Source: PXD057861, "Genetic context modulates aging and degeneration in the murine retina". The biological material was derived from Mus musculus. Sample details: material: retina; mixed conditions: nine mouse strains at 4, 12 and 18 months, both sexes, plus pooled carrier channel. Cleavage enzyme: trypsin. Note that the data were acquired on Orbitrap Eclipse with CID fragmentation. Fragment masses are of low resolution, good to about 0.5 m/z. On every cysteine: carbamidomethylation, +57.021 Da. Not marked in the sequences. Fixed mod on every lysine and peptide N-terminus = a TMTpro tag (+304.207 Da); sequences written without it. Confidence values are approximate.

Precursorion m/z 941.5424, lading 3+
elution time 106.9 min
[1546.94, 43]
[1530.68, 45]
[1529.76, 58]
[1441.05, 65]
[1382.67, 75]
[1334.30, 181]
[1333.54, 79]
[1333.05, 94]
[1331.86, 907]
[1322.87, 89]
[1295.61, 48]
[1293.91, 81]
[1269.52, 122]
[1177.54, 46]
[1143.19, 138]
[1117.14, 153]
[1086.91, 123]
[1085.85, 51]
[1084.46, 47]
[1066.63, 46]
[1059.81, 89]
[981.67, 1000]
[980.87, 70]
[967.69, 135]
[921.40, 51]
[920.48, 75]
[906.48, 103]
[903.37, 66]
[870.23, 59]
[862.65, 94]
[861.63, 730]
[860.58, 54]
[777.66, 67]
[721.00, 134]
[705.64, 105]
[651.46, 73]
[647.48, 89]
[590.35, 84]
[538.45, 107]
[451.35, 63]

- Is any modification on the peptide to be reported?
  No reportable modification.

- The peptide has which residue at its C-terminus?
  K, lysine.

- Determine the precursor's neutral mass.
  2821.605 Da, calculated as (m/z − 1.00728) × 3.

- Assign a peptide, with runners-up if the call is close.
  * GIDDESYGQIFKPIISK - 99%

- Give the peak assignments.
  981.67 b12^2+, 861.63 y5, 1117.14 y14^2+, 1143.19 b15^2+, 721.00 y7^2+, 1086.91 b14^2+, 1269.52 b9, 538.45 y2, 862.65 y5 isotope, 1059.81 y13^2+, 647.48 y6^2+, 590.35 b3, 1293.91 y6, 1382.67 b10, 651.46 y3, 777.66 y8^2+, 903.37 b6-H2O, 1441.05 y7, 451.35 y1, 870.23 y10^2+, 1529.76 b11, 1084.46 b7, 1066.63 b7-H2O, 1530.68 b11 isotope

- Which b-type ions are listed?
  b3, b7, b9, b10, b11, b12, b14 and b15.